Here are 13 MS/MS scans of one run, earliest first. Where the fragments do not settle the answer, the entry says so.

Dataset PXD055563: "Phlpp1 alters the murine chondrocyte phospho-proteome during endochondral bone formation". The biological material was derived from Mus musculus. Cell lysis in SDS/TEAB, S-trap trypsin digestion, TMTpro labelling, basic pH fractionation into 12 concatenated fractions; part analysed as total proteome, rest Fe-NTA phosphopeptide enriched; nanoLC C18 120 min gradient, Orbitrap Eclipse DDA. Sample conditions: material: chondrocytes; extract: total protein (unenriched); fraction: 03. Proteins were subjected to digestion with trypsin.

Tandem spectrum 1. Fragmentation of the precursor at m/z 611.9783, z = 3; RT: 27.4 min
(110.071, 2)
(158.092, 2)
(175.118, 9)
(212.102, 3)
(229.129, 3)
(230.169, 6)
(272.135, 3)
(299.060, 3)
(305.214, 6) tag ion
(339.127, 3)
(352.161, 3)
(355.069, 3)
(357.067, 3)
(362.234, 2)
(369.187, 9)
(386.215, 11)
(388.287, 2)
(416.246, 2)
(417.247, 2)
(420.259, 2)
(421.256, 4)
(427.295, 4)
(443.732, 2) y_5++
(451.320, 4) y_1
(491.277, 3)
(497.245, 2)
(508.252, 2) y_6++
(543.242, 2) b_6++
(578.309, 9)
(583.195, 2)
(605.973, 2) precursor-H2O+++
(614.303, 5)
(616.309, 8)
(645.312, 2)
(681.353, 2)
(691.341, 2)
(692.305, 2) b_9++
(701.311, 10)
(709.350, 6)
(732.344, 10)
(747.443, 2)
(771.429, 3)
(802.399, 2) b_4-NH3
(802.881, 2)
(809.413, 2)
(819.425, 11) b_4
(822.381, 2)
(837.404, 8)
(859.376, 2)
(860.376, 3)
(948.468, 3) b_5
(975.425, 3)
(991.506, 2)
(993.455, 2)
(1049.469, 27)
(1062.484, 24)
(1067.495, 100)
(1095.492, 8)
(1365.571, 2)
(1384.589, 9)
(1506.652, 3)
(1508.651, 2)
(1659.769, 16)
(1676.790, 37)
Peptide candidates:
1. [TMTpro]-RNEDEDSPNK[TMTpro] plus a sodium ion in place of a proton (+21.982 Da), site not determined	0.30
Measured neutral mass: 1832.913 Da

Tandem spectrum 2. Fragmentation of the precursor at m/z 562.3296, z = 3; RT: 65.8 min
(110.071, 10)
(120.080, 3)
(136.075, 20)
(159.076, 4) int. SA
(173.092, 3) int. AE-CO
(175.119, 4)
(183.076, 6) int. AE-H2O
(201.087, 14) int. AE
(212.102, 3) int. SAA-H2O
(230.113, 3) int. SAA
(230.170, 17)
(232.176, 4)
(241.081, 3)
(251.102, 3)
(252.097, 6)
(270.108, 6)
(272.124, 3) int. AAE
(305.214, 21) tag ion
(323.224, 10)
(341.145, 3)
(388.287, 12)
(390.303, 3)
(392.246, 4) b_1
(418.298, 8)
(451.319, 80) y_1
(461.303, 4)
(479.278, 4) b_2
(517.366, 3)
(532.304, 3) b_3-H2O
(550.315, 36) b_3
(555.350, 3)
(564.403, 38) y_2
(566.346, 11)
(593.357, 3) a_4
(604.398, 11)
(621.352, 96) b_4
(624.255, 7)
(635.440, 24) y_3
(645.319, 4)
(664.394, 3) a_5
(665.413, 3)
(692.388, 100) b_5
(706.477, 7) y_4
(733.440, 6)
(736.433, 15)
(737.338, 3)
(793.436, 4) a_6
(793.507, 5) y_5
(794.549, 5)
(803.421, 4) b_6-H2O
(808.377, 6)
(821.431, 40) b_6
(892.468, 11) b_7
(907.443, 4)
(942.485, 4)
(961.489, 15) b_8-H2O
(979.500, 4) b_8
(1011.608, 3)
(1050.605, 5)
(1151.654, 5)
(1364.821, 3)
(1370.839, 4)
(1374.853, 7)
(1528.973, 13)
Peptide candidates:
1. [TMTpro]-SSAAAEASAALK[TMTpro]	0.99
Mass error: +1.0 ppm; Intensity explained: 69%; Organism: Mus musculus; Measured neutral mass: 1683.967 Da

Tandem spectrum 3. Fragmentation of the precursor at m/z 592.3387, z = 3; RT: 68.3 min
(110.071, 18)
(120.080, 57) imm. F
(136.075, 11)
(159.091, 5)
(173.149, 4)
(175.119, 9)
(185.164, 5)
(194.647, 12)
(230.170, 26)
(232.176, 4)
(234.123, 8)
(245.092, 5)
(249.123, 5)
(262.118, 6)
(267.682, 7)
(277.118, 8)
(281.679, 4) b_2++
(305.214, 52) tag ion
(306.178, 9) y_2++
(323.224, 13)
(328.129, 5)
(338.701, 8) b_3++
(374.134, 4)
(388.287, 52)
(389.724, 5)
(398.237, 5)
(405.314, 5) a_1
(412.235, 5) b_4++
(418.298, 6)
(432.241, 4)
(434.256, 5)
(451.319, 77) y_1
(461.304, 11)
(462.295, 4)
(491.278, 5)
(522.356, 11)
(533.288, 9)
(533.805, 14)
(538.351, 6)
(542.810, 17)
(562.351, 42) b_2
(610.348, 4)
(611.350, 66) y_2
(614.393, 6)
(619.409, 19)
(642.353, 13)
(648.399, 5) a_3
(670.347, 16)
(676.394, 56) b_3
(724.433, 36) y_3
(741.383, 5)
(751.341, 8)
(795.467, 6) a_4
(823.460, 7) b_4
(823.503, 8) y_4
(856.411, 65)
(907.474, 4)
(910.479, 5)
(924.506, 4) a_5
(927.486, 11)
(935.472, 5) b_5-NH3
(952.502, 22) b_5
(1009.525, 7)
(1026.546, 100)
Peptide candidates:
1. K[TMTpro]ENFEVLC[Carbamidomethyl]K[TMTpro]	0.90
Mass error: -0.1 ppm; Intensity explained: 45%; Organism: Bos taurus; Measured neutral mass: 1773.994 Da

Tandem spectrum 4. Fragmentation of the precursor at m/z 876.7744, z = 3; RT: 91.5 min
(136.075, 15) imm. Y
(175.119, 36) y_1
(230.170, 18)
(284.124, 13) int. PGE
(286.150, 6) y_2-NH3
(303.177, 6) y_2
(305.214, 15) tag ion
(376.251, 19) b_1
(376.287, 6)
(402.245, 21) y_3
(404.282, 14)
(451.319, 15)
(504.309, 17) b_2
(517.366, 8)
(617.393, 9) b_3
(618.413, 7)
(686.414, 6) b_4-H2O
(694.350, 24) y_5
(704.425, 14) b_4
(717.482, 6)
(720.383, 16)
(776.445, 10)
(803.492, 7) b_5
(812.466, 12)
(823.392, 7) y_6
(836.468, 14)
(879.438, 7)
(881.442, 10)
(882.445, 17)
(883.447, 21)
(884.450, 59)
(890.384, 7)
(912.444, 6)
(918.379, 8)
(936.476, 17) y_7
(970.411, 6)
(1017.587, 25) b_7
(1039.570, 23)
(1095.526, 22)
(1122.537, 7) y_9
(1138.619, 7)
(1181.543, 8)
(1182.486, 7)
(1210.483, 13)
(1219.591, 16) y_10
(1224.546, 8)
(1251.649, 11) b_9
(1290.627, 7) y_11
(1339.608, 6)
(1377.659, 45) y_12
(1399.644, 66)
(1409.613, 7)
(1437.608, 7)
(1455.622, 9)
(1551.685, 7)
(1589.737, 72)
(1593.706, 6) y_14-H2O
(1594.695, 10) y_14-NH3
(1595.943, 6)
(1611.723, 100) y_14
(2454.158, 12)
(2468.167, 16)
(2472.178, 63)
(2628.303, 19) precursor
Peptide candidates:
1. [TMTpro]-AQLSVVDPDSAPGEIEYEVQR with a sodium ion in place of a proton (+21.982 Da); the site is not settled	0.90
Organism: Mus musculus; Measured neutral mass: 2627.301 Da

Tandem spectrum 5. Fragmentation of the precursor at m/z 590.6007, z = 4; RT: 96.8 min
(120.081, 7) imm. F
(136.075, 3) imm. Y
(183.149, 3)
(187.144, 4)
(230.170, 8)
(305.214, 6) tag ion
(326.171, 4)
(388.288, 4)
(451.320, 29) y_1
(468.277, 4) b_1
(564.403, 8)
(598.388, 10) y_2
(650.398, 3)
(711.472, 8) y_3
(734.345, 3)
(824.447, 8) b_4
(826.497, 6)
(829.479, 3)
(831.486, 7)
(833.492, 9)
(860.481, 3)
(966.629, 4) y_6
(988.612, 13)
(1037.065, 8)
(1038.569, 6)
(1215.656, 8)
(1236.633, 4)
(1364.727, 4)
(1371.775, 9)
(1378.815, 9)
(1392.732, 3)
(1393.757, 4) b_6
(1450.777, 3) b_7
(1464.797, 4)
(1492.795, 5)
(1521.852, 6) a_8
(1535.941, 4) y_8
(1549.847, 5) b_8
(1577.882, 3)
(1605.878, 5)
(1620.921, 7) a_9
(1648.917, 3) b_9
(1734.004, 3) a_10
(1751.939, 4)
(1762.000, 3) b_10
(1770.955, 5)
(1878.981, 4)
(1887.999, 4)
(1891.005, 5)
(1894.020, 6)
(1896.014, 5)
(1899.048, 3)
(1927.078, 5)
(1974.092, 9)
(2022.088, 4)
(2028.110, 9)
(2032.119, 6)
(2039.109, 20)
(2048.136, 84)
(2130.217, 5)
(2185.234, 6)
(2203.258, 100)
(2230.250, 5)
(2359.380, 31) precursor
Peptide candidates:
1. [TMTpro]-YQLDK[TMTpro]DGVVLFK[TMTpro] + a sodium ion in place of a proton (+21.982 Da) (site open)	0.90
Organism: Mus musculus; Measured neutral mass: 2358.374 Da

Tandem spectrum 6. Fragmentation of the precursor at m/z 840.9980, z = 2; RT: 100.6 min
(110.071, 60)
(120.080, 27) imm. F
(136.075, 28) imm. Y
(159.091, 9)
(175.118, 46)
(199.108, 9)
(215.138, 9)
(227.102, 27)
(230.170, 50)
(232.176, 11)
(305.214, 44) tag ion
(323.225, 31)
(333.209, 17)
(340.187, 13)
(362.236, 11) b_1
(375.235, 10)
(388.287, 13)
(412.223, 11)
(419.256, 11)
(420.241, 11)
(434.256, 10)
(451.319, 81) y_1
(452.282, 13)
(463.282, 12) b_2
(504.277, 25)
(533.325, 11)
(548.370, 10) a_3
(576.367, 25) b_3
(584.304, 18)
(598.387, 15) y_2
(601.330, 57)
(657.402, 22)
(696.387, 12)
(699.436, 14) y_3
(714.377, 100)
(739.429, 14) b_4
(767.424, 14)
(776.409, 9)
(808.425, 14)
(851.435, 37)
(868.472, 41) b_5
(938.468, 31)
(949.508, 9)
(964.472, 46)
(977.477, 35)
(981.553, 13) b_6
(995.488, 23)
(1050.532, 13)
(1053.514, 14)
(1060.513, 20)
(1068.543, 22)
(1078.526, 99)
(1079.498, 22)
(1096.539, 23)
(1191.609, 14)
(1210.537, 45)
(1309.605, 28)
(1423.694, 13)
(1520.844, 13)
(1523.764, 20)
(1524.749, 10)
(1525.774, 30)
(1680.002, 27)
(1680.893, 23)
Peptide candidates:
1. [TMTpro]-GTLYELTFK[TMTpro] as its M+1 isotope	0.99
Intensity explained: 21%; Organism: Mus musculus; Measured neutral mass: 1679.981 Da (M+1 peak)

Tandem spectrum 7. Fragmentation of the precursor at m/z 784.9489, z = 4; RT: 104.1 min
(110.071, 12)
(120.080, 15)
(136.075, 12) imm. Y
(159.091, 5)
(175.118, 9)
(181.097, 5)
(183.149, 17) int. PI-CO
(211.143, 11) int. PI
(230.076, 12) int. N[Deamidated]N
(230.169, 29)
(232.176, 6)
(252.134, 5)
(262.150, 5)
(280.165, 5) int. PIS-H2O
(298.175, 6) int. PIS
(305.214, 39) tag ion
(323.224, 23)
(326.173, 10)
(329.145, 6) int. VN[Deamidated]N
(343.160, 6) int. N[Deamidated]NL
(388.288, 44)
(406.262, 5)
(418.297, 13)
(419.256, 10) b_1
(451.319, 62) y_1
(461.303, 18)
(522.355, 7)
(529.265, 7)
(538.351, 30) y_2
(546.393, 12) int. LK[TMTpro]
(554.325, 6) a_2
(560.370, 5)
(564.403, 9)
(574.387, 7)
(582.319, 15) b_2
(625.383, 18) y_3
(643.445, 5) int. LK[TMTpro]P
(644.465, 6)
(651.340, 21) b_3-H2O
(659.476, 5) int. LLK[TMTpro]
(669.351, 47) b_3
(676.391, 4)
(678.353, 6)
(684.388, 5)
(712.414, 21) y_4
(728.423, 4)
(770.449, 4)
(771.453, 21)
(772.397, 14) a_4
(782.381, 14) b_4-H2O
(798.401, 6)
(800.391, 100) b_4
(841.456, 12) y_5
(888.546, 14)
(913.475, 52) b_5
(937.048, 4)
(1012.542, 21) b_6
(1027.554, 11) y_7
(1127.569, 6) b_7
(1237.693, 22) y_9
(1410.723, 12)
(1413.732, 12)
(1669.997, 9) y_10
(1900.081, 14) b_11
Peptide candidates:
1. [TMTpro]-NYSMIVN[Deamidated]NLLK[TMTpro]PISVESSSK[TMTpro]	0.90
2. [TMTpro]-NYSMIVNN[Deamidated]LLK[TMTpro]PISVESSSK[TMTpro]	0.10
Localization is not certain.
Mass error: -0.2 ppm; Intensity explained: 66%; Organism: Mus musculus; Measured neutral mass: 3135.766 Da

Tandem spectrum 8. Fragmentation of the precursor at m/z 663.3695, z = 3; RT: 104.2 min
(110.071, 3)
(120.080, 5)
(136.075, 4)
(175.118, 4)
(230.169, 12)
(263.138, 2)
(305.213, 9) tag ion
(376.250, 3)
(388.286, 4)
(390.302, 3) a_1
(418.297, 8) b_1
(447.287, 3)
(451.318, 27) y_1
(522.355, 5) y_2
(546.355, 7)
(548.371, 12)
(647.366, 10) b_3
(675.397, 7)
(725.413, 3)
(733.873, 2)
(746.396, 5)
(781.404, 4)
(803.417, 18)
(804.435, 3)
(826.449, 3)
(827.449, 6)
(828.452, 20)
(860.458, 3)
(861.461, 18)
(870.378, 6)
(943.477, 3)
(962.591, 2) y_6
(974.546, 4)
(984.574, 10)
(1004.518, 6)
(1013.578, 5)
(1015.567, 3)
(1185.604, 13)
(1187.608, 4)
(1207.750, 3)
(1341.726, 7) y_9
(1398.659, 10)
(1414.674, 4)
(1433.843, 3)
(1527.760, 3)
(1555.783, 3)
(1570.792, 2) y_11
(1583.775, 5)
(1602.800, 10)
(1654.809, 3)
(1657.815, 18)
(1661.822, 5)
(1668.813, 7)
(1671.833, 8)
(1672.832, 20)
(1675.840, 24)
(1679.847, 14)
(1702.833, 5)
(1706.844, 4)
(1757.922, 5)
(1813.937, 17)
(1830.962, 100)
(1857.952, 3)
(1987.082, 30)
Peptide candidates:
1. [TMTpro]-LNDLEDALQQAK[TMTpro] with a sodium ion in place of a proton (+21.982 Da) (unlocalised)	0.40
Measured neutral mass: 1987.087 Da

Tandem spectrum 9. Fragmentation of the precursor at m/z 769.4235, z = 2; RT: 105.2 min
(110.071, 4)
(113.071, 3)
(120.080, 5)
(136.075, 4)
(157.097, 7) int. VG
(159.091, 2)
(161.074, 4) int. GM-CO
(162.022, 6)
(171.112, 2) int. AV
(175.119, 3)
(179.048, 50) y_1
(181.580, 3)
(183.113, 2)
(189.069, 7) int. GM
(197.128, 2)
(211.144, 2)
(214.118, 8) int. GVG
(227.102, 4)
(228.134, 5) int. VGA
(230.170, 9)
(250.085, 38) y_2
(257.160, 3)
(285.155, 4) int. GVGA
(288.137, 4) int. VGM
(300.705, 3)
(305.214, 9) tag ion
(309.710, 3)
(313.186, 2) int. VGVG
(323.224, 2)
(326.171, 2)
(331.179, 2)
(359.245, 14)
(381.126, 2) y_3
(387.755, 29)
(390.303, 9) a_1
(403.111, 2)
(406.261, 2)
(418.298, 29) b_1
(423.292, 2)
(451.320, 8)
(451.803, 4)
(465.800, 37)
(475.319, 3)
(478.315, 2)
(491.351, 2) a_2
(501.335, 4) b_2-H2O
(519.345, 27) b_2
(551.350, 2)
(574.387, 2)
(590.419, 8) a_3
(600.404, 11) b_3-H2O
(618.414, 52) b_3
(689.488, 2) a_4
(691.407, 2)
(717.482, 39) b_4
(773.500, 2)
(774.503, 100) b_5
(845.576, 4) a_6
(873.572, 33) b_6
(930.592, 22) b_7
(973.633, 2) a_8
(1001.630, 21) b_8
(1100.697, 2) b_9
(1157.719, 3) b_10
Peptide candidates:
1. [TMTpro]-ITVVGVGAVGMAC[Carbamidomethyl]	0.99
Mass error: -0.3 ppm; Intensity explained: 75%; Organism: Mus musculus; Measured neutral mass: 1536.832 Da

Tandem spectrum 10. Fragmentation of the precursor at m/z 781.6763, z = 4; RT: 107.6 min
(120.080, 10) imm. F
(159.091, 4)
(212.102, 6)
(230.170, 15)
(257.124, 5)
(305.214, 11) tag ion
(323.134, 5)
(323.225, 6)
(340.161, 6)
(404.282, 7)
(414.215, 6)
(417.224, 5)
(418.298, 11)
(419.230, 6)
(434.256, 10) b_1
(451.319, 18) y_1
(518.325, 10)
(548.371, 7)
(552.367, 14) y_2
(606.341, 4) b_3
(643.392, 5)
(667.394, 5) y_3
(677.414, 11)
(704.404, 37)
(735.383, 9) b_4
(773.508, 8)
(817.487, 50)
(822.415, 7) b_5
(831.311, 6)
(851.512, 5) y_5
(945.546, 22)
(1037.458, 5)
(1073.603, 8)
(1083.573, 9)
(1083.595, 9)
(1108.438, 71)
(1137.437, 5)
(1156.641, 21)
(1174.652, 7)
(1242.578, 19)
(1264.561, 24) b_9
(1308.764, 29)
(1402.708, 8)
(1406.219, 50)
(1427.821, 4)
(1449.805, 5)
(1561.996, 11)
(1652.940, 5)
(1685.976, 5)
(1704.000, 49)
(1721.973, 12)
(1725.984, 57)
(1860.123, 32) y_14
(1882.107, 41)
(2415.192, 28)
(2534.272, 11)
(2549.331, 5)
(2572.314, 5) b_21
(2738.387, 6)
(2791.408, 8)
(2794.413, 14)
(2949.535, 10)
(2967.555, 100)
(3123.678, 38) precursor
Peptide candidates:
1. [TMTpro]-EATESFASDPILYRPVAVALDTK[TMTpro] and a sodium ion in place of a proton (+21.982 Da), position not fixed by the fragments	0.40
Measured neutral mass: 3122.676 Da

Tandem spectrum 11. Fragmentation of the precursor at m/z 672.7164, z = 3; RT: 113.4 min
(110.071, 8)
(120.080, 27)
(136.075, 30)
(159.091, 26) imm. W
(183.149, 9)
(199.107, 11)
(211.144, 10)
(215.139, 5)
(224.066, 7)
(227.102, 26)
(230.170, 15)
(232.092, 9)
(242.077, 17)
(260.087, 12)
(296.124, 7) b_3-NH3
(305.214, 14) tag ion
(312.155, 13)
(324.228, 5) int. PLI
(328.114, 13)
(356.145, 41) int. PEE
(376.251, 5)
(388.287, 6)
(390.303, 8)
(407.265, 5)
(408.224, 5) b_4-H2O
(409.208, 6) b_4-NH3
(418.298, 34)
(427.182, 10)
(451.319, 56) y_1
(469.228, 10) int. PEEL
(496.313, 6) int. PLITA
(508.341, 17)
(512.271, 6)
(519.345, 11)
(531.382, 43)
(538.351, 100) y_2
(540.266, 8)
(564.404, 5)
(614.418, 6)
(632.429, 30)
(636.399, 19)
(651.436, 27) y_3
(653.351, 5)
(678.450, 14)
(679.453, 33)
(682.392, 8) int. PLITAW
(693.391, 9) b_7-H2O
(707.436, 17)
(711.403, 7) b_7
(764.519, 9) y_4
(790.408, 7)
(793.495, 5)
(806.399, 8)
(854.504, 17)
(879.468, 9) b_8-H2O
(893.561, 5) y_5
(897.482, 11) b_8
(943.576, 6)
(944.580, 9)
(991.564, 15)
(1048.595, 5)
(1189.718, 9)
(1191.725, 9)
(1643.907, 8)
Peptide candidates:
1. QSPLITAWPEELISK[TMTpro]	0.99
Mass error: +0.5 ppm; Intensity explained: 38%; Organism: Mus musculus; Measured neutral mass: 2015.127 Da

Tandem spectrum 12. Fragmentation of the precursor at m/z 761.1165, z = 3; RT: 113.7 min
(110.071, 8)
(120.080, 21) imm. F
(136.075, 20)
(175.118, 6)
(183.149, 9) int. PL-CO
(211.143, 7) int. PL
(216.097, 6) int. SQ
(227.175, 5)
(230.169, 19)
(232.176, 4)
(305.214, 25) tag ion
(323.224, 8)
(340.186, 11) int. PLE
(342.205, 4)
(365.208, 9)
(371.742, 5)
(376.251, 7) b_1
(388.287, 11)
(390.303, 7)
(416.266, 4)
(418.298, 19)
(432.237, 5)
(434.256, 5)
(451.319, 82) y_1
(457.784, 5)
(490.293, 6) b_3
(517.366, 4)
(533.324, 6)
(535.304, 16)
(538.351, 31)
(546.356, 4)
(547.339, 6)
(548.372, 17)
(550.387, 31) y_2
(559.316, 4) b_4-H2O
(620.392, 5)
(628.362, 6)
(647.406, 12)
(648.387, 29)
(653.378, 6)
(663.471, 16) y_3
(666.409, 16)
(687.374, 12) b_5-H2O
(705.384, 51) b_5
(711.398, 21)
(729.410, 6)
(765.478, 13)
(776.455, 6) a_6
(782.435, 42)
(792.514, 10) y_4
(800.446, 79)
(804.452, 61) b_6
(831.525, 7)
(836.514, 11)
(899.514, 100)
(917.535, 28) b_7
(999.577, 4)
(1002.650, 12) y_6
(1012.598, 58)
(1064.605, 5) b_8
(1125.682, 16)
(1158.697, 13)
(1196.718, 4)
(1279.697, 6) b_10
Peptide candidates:
1. [TMTpro]-AGGSQVIFTNPLEIVK[TMTpro]	0.99
Mass error: -2.7 ppm; Intensity explained: 38%; Measured neutral mass: 2280.328 Da

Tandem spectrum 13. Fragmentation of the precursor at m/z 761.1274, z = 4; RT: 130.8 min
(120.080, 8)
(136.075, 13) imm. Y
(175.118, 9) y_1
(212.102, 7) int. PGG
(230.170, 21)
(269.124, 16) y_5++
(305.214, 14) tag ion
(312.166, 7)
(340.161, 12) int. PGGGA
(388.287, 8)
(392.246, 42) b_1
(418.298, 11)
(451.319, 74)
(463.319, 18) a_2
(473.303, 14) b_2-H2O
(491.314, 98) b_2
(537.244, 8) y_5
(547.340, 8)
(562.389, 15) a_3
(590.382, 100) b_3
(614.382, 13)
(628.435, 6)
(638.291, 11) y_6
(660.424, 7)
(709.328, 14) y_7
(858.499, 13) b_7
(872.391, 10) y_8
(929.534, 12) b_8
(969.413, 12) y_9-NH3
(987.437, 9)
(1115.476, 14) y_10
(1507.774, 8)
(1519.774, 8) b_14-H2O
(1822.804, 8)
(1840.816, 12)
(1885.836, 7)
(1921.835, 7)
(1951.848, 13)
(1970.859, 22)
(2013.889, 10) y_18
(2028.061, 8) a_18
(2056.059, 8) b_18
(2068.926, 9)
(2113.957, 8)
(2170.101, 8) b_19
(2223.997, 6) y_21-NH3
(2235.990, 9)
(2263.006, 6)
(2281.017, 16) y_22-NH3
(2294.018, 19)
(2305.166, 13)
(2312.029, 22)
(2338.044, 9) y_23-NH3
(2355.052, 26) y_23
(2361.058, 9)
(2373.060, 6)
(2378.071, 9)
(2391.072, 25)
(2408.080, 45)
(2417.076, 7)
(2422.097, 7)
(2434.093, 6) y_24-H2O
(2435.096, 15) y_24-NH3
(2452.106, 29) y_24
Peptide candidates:
1. [TMTpro]-SVVPGGGAVEAALSIYLENYATSMGSR with a calcium ion in place of two protons (+37.947 Da) (unlocalised)	0.90
Organism: Mus musculus; Measured neutral mass: 3040.480 Da